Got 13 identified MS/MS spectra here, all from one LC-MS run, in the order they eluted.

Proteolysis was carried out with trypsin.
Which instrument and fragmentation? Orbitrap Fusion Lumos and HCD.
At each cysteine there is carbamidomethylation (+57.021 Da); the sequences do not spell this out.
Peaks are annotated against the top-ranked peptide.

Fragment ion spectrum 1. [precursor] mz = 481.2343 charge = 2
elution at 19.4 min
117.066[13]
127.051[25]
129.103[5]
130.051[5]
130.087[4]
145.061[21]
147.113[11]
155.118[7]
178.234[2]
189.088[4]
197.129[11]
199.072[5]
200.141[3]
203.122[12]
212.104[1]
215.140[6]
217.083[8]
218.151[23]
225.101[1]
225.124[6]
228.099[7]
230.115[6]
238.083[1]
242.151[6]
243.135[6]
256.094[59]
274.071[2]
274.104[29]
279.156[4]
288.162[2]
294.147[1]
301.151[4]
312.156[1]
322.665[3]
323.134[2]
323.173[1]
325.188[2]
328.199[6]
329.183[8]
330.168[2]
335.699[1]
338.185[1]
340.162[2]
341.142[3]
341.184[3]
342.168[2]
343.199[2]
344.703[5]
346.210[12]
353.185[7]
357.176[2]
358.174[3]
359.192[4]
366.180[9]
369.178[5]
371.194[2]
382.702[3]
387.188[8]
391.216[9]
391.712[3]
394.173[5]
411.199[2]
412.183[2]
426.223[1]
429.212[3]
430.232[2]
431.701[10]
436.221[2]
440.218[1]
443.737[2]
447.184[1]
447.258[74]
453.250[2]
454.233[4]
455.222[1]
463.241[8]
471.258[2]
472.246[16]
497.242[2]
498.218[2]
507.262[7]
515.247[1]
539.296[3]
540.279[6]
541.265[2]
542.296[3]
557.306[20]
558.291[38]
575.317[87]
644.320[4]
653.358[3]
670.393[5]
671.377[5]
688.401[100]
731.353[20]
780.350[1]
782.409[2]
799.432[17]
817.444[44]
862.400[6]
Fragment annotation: 731.35 (y6) | 203.12 (a2) | 147.11 (y1) | 431.70 (y7(2+)) | 366.18 (y6(2+)) | 507.26 (y4) | 862.40 (y7) | 394.17 (y3) | 129.10 (y1-18) | 130.09 (y1-17) | 644.32 (y5) | 322.67 (y5(2+)) | 357.18 (y6-18(2+))
Top hit: VMSHICSK
Match probability: 0.90
Not ruled out: none found

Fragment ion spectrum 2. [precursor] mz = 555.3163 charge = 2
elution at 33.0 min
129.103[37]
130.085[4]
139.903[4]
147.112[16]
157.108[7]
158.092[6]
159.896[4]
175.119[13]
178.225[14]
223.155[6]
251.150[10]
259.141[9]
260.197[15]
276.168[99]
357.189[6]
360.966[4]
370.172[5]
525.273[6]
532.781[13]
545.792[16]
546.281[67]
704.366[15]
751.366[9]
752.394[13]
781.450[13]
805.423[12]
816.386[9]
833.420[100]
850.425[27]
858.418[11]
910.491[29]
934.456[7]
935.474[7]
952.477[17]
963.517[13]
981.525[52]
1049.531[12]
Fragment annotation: 833.42 (b8-17) | 981.53 (y9) | 129.10 (y1-18) | 910.49 (y8) | 850.43 (b8) | 147.11 (y1) | 260.20 (y2) | 963.52 (b9) | 781.45 (y7) | 751.37 (b7) | 130.09 (y1-17)
Top hit: KAETGYTVLK
Match probability: 0.99
Not ruled out: none found

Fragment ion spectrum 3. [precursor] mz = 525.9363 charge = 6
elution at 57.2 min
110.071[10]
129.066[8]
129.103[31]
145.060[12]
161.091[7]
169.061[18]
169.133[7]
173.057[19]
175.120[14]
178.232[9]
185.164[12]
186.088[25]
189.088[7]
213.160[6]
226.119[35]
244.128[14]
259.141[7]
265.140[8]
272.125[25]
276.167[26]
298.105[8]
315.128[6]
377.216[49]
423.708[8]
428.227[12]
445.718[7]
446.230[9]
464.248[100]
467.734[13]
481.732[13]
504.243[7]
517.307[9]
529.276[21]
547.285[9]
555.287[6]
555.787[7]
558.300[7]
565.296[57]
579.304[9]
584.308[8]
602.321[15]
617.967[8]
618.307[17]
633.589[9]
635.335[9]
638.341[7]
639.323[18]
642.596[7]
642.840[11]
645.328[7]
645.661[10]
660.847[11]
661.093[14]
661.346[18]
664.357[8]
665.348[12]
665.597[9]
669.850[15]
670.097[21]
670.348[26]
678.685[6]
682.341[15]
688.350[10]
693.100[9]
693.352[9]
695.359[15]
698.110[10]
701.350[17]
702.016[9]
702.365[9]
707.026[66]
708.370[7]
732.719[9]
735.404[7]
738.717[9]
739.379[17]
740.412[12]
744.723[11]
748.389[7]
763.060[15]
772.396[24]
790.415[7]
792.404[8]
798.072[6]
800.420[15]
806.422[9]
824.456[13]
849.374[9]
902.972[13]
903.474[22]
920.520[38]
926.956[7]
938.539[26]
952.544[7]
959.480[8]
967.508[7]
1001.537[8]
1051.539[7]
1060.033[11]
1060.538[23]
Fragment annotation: 464.25 (y4) | 707.03 (y19(3+)) | 565.30 (y5) | 377.22 (y3) | 276.17 (y2) | 272.13 (b3) | 1060.54 (y19(2+)+i) | 903.47 (y16(2+)) | 173.06 (b2) | 800.42 (y8-18) | 175.12 (y1) | 244.13 (a3) | 145.06 (a2) | 1060.03 (y19(2+)) | 744.72 (y20(3+)) | 110.07 (immonium H) | 547.29 (y5-18) | 446.23 (y4-18) | 664.36 (y6) | 790.42 (y21(3+)) | 259.14 (y2-17) | 1051.54 (y19-17(2+)) | 315.13 (GQE internal)
Top hit: DGVGQEPVHLESPAHEHRFPLGPVTSTTR
Match probability: 0.90
Not ruled out: none found

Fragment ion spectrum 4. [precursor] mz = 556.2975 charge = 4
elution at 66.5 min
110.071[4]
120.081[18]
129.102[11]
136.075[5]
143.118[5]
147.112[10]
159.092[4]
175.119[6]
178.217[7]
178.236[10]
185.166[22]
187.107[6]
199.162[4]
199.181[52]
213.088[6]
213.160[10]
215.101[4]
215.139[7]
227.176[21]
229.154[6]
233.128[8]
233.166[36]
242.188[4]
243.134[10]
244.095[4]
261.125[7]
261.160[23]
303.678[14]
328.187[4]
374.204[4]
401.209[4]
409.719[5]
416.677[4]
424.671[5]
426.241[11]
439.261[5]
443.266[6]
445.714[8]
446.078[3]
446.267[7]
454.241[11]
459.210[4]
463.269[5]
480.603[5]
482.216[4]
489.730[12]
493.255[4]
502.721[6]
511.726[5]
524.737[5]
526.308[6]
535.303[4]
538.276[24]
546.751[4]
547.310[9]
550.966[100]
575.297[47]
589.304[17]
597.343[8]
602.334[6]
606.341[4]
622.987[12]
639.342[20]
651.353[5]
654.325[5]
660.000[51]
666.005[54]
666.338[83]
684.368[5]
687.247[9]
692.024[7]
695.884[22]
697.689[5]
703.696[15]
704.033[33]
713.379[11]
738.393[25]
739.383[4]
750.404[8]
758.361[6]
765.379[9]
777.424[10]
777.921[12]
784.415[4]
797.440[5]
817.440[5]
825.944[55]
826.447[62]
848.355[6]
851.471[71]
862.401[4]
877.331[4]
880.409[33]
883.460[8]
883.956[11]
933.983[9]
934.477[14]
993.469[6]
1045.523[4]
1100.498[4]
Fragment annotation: 550.97 (y13(3+)) | 666.34 (y16(3+)+i) | 826.45 (y13(2+)+i) | 825.94 (y13(2+)) | 666.01 (y16(3+)) | 199.18 (a2) | 575.30 (y9(2+)) | 704.03 (y17(3+)+i) | 695.88 (y11(2+)) | 227.18 (b2) | 639.34 (y10(2+)) | 120.08 (immonium F) | 589.30 (y14(3+)) | 703.70 (y17(3+)) | 303.68 (y4(2+)) | 934.48 (y15(2+)+i) | 622.99 (y15(3+)) | 777.92 (y12(2+)+i) | 883.96 (y14(2+)+i) | 777.42 (y12(2+)) | 933.98 (y15(2+)) | 883.46 (y14(2+)) | 175.12 (y1) | 409.72 (y6(2+)) | 136.08 (immonium Y) | 817.44 (y13-17(2+)) | 439.26 (b4-18) | 606.34 (y4) | 401.21 (y6-17(2+)) | 459.21 (LETD internal)
Top hit: LLETDPYLKPYAPDFQRR
Match probability: 0.99
Not ruled out: none found

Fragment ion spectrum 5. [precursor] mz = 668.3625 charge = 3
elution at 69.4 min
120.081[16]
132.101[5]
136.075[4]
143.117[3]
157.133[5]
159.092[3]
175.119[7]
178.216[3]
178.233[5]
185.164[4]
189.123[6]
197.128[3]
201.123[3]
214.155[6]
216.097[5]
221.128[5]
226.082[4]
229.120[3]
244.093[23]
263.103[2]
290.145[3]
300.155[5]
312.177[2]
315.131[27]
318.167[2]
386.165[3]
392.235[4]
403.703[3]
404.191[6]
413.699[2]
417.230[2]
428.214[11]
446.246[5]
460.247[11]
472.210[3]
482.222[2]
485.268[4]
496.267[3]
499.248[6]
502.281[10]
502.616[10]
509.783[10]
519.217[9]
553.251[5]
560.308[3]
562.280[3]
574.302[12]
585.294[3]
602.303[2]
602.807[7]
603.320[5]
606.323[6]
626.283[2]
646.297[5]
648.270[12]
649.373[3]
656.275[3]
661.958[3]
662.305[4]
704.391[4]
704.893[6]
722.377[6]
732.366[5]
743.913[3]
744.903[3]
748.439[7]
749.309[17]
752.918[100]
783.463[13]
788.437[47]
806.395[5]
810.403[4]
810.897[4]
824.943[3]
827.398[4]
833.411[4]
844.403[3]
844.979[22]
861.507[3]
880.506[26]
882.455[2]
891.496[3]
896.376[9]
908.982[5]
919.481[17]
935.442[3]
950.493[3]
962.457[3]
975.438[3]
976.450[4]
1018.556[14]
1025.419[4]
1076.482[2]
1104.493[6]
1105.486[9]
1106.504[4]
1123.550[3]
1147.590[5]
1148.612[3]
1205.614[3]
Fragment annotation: 752.92 (y15(2+)) | 788.44 (y16(2+)) | 315.13 (b3) | 880.51 (y18(2+)) | 244.09 (b2) | 844.98 (y17(2+)) | 783.46 (y8) | 428.21 (b4) | 175.12 (y1) | 499.25 (b5) | 704.89 (y14(2+)+i) | 216.10 (a2) | 300.16 (LDA internal) | 226.08 (b2-18) | 485.27 (y10(2+)) | 704.39 (y14(2+)) | 392.24 (y8(2+)) | 229.12 (LD internal) | 743.91 (y15-18(2+)) | 197.13 (PV internal) | 201.12 (LD-28 internal) | 482.22 (b5-17)
Top hit: NEALAPPLLDADPVRGAGAR
Match probability: 0.90
Not ruled out: none found

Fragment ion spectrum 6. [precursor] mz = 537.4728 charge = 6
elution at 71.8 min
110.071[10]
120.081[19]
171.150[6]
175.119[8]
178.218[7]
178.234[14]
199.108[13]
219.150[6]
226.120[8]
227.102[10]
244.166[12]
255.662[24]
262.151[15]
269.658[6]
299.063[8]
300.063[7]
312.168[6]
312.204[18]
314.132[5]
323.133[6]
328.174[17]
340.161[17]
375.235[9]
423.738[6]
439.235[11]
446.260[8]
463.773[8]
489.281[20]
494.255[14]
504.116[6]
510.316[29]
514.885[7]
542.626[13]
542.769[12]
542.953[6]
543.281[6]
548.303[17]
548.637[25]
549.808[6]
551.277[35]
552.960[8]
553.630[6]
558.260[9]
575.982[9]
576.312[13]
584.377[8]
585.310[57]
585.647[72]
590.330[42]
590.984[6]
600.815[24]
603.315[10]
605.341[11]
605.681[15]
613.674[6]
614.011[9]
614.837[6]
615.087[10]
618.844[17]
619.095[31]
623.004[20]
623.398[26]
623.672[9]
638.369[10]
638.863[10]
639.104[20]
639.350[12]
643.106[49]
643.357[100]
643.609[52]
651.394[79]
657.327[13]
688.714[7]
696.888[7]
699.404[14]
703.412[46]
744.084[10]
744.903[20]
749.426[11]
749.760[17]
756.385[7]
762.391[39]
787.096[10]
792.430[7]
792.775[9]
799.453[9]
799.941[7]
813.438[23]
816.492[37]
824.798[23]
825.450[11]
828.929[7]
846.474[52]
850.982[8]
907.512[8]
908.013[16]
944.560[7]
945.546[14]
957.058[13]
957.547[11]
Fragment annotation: 651.39 (b6) | 703.41 (y6) | 590.33 (y5) | 816.49 (y7) | 623.40 (a6) | 824.80 (y21(3+)) | 489.28 (y4) | 120.08 (immonium F) | 328.17 (b3) | 749.76 (y19(3+)+i) | 908.01 (y15(2+)+i) | 262.15 (y2) | 957.06 (y16(2+)) | 657.33 (PPESFV internal) | 749.43 (y19(3+)) | 605.34 (y10(2+)) | 110.07 (immonium H) | 638.37 (y16(3+)) | 375.24 (y3) | 799.45 (y7-17) | 558.26 (PPESF internal) | 850.98 (y14(2+)) | 907.51 (y15(2+)) | 175.12 (y1) | 463.77 (y8-18(2+)) | 944.56 (y8) | 792.43 (y20(3+)) | 269.66 (b5(2+))
Top hit: NRGPILPPESFVVLHRPTQHQILTNLSR
Match probability: 0.99
Not ruled out: none found

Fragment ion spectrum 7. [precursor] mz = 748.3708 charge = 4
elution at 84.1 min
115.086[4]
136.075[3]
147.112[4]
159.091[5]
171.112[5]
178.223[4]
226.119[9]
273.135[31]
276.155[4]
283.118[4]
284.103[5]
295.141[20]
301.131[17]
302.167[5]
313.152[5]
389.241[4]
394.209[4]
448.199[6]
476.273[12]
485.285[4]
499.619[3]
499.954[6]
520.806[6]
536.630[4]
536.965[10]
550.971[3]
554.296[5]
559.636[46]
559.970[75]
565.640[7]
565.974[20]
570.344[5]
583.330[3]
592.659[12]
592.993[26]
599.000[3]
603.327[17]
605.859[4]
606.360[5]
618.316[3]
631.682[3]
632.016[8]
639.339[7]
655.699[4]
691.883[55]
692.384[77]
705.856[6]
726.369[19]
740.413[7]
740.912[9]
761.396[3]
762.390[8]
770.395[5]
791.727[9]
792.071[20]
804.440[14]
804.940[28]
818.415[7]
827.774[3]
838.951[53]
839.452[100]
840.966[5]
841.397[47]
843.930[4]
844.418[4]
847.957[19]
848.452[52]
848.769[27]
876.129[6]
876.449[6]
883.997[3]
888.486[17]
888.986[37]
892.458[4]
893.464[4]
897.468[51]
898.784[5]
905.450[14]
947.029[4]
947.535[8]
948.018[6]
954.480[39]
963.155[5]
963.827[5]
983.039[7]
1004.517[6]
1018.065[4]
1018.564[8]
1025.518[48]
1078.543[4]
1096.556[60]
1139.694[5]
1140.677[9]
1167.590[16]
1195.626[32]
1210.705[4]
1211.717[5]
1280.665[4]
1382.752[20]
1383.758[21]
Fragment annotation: 897.47 (y26(3+)) | 273.14 (a2) | 301.13 (b2) | 603.33 (y5) | 1167.59 (y11) | 905.45 (y9) | 791.73 (y23(3+)) | 818.42 (y8) | 448.20 (b3) | 1004.52 (y10) | 302.17 (y5(2+)) | 284.10 (b2-17) | 159.09 (immonium W) | 283.12 (b2-18) | 1280.67 (y12) | 136.08 (immonium Y) | 761.40 (y7)
Top hit: NWFGLPGRLDAAM(+15.99)AGHIYVSGSAPSFPR
Match probability: 0.90
Not ruled out: none found
Probably co-isolated: ILQHVLQHAVAGDPQSVVAAIDSYSLEK, 4+, precursor 747.90. Ions: 147.11 (y1) | 276.16 (y2) | 389.24 (y3) | 476.27 (y4) | 639.34 (y5) | 726.37 (y6) | 841.40 (y7) | 954.48 (y8) | 1025.52 (y9) | 1096.56 (y10) | 1195.63 (y11) | 1210.71 (b11) | 1382.75 (b13)

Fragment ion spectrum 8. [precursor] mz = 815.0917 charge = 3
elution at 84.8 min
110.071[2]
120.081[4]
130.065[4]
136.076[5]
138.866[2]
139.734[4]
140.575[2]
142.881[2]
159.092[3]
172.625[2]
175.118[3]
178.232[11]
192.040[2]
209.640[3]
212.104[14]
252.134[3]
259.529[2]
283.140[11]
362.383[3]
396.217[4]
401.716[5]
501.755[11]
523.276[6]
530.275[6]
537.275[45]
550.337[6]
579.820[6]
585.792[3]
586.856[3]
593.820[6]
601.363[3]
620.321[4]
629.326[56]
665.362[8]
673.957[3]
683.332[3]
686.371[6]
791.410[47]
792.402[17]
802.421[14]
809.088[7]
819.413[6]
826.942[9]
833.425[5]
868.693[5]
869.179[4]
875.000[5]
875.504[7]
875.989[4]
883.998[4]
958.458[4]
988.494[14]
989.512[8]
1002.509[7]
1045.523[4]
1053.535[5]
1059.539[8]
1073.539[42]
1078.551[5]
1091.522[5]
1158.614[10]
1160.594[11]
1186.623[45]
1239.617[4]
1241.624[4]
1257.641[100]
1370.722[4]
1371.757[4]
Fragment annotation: 1257.64 (y10) | 629.33 (y10(2+)) | 791.41 (b7) | 1186.62 (b11) | 537.28 (b10(2+)) | 1073.54 (b10) | 212.10 (PN internal) | 802.42 (y6) | 988.49 (y7) | 283.14 (PNA internal) | 1160.59 (y9) | 501.76 (b9(2+)) | 826.94 (y14(2+)) | 665.36 (y5) | 1059.54 (y8) | 809.09 (precursor-18(3+)) | 1002.51 (b9) | 530.28 (y8(2+)) | 550.34 (y4) | 593.82 (b11(2+)) | 401.72 (y6(2+)) | 136.08 (immonium Y) | 1053.54 (b19(2+)) | 1370.72 (y11) | 1239.62 (y10-18) | 620.32 (y10-18(2+)) | 175.12 (y1) | 159.09 (immonium W) | 110.07 (immonium H)
Top hit: ARETYGLPNALPTAWHDLVYR
Match probability: 0.99
Not ruled out: none found

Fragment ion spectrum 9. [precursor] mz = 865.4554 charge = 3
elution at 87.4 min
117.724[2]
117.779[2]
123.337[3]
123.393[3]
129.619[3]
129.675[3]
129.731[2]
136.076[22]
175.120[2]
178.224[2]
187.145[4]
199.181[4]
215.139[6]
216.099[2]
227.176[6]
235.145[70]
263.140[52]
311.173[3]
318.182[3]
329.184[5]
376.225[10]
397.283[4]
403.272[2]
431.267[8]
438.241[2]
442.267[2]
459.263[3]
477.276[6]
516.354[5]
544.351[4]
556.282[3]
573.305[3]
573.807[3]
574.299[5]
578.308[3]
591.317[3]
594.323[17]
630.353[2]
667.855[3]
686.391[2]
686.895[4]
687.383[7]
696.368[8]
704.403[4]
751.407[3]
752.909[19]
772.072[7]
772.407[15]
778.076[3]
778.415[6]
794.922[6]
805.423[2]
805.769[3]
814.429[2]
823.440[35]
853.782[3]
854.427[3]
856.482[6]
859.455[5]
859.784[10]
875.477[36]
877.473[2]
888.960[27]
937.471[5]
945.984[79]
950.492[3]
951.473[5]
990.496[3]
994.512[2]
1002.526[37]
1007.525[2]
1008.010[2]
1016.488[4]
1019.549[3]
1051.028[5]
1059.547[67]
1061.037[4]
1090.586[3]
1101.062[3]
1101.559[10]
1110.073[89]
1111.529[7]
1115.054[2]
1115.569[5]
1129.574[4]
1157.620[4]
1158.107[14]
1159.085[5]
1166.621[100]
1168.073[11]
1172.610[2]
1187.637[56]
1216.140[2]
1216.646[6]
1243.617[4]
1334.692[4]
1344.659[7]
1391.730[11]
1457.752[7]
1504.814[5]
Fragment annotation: 1166.62 (y21(2+)) | 1110.07 (y20(2+)) | 945.98 (y17(2+)) | 235.15 (a2) | 1059.55 (y19(2+)) | 263.14 (b2) | 1002.53 (y18(2+)) | 875.48 (y8) | 823.44 (y15(2+)) | 888.96 (y16(2+)) | 136.08 (immonium Y) | 1158.11 (y21-17(2+)) | 859.78 (precursor-17(3+)) | 376.23 (b3) | 1101.56 (y20-17(2+)) | 687.38 (b6-17) | 778.42 (y7) | 1216.65 (y22(2+)+i) | 794.92 (y14(2+)) | 215.14 (LT internal) | 477.28 (b4) | 859.46 (precursor-18(3+)) | 329.18 (LTN internal) | 1051.03 (y19-17(2+)) | 937.47 (y17-17(2+)) | 187.15 (LT-28 internal) | 1157.62 (y21-18(2+)) | 704.40 (b6) | 686.90 (y12(2+)) | 1129.57 (y10-17) | 778.08 (y21(3+)) | 751.41 (y13(2+)) | 990.50 (y9) | 459.26 (b4-18) | 573.81 (y10(2+)) | 591.32 (b5) | 311.17 (LTN-18 internal) | 578.31 (y5) | 573.31 (b5-18) | 1101.06 (y20-18(2+)) | 175.12 (y1) | 814.43 (y15-18(2+)) | 630.35 (y11(2+)) | 1216.14 (y22(2+)) | 216.10 (TN internal) | 438.24 (y8(2+)) | 442.27 (LTNL internal) | 686.39 (b6-18)
Top hit: YVLTNLNMGSELLRDPSLGAQFR
Match probability: 0.99
Not ruled out: none found
Probably co-isolated: LIIGFPAYGHNFILR, 2+, precursor 865.99. Ions: 227.18 (b2) | 397.28 (b4) | 544.35 (b5) | 856.48 (y7) | 1019.55 (y8) | 1090.59 (y9) | 1187.64 (y10) | 1391.73 (y12) | 1504.81 (y13)

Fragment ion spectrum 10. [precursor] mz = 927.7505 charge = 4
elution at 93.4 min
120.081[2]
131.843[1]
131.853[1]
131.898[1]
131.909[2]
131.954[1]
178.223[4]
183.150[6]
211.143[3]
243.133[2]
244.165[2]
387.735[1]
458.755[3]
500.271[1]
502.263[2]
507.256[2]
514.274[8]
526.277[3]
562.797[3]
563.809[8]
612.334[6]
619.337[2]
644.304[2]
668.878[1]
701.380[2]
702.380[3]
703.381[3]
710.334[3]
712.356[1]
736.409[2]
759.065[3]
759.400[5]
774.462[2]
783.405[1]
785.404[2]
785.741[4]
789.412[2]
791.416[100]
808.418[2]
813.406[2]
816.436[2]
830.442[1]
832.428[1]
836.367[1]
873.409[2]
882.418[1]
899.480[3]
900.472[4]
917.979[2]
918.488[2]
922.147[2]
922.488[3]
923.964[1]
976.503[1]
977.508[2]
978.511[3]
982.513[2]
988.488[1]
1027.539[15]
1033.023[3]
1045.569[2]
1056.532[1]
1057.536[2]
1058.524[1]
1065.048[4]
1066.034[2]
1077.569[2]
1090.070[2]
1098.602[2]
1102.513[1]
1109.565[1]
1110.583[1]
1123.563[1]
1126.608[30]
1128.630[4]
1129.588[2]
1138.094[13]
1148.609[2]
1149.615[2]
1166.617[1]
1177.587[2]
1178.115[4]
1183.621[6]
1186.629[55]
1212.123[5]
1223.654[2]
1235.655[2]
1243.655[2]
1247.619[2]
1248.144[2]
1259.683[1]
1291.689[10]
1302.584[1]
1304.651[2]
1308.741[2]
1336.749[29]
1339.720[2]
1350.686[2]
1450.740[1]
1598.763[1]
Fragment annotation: 791.42 (y21(3+)) | 1186.63 (y21(2+)) | 1126.61 (b9) | 1336.75 (b11) | 1027.54 (b8) | 1138.09 (y20(2+)) | 1291.69 (y23(2+)) | 563.81 (b9(2+)) | 514.27 (b8(2+)) | 183.15 (PL-28 internal) | 612.33 (b10(2+)) | 759.40 (y20(3+)+i) | 1178.12 (y21-17(2+)) | 899.48 (b7) | 211.14 (PL internal) | 1033.02 (y18(2+)) | 759.07 (y20(3+)) | 526.28 (b4) | 244.17 (y2) | 736.41 (b6) | 774.46 (y6) | 918.49 (y16(2+)+i) | 1129.59 (y20-17(2+)) | 982.51 (y17(2+)) | 120.08 (immonium F) | 1223.65 (b10) | 917.98 (y16(2+)) | 668.88 (b11(2+)) | 1450.74 (y12) | 387.74 (y6(2+))
Top hit: LFQHPLYQVPIPPLTEGDVLFNVNSDIRFNPK
Match probability: 0.90
Not ruled out: none found

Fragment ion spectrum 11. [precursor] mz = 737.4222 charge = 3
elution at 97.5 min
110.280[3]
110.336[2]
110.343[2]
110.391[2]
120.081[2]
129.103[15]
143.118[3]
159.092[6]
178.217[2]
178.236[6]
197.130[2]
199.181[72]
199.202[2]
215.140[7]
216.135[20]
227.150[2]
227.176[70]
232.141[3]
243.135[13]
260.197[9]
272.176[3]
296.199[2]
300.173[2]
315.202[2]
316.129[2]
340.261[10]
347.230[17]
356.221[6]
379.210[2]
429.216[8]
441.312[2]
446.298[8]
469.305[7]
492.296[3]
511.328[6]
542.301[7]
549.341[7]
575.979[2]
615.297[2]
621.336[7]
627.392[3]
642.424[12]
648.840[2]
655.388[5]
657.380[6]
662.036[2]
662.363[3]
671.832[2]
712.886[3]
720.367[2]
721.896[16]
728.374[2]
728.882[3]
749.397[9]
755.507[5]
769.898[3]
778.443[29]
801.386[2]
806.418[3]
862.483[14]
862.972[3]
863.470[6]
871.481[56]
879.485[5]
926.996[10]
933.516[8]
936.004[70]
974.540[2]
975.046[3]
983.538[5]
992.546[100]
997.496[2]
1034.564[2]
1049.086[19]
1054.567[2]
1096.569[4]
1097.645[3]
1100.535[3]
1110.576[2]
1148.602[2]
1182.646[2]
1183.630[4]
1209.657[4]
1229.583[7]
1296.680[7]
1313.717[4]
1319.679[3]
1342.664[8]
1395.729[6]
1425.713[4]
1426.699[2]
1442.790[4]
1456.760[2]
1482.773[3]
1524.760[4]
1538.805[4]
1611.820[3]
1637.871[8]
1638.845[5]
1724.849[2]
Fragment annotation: 992.55 (y17(2+)) | 199.18 (a2) | 227.18 (b2) | 936.00 (y16(2+)) | 871.48 (y15(2+)) | 778.44 (y14(2+)) | 216.14 (SK internal) | 1049.09 (y18(2+)) | 347.23 (y3) | 721.90 (y13(2+)) | 862.48 (y15-18(2+)) | 243.14 (IE internal) | 642.42 (y6) | 340.26 (b3) | 927.00 (y16-18(2+)) | 260.20 (y2) | 429.22 (IEW internal) | 446.30 (y4) | 549.34 (y10(2+)) | 469.31 (b4) | 542.30 (LIEW internal) | 215.14 (y4-17(2+)) | 356.22 (LIE internal) | 863.47 (y15-17(2+)+i) | 159.09 (immonium W) | 511.33 (PVVSK internal) | 657.38 (y12(2+)) | 655.39 (b5) | 755.51 (y7) | 983.54 (y17-18(2+)) | 1442.79 (y13) | 272.18 (WL-28 internal) | 627.39 (a5) | 862.97 (y15-17(2+)) | 712.89 (y13-18(2+)) | 728.88 (b12(2+)+i) | 315.20 (VSK internal) | 300.17 (WL internal) | 296.20 (PVV internal) | 441.31 (a4) | 197.13 (PV internal) | 662.04 (y17(3+)) | 316.13 (EW internal) | 728.37 (b12(2+))
Top hit: ILIEWLETDARDLPVVSKL
Match probability: 0.99
Not ruled out: none found

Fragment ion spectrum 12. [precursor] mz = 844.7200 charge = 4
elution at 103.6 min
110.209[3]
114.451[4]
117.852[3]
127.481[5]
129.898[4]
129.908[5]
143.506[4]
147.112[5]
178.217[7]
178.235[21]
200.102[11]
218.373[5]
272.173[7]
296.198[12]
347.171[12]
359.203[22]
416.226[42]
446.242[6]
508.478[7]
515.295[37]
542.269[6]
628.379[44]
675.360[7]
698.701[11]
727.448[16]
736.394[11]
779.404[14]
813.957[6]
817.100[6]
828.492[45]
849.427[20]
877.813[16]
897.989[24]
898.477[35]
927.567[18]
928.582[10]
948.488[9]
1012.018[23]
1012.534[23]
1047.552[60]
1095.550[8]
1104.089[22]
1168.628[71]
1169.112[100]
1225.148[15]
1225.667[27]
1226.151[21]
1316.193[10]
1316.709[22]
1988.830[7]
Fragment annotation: 1168.63 (b21(2+)) | 1047.55 (b19(2+)) | 828.49 (y8) | 628.38 (y6) | 416.23 (y4) | 515.30 (y5) | 897.99 (b16(2+)) | 1012.02 (b18(2+)) | 1104.09 (b20(2+)) | 1316.71 (b24-17(2+)) | 359.20 (y3) | 927.57 (y9) | 727.45 (y7) | 1225.15 (b22(2+)) | 779.40 (b21(3+)) | 736.39 (b20(3+)) | 698.70 (b19(3+)) | 200.10 (y4-17(2+)) | 1316.19 (b24-18(2+)) | 272.17 (y2) | 817.10 (b22(3+)) | 542.27 (PMALE internal)
Top hit: VNLIGEHTDYNRGLVLPMALELVTVLVGSPR
Match probability: 0.90
Not ruled out: none found

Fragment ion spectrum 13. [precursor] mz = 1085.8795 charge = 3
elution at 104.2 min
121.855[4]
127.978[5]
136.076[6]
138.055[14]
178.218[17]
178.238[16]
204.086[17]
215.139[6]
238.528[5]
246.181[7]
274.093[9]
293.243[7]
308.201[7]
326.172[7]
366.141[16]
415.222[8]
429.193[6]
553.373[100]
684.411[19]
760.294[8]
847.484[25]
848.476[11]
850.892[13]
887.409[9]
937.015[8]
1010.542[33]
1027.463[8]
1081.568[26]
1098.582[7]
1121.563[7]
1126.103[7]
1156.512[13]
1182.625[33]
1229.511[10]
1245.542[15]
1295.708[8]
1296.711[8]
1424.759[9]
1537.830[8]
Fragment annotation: 553.37 (y5) | 1182.63 (y10) | 1010.54 (y8) | 1081.57 (y9) | 847.48 (y7) | 684.41 (y6) | 1245.54 (b12) | 1156.51 (b11-18) | 887.41 (b8) | 1424.76 (y12) | 1027.46 (b10-18) | 415.22 (b4) | 1537.83 (y13) | 1296.71 (y11+i) | 1295.71 (y11) | 246.18 (y2) | 215.14 (TI internal) | 136.08 (immonium Y)
Top hit: ATIEVDEEGTEAMAGTLLEITAYYMPPIVK
Match probability: 0.90
Not ruled out: none found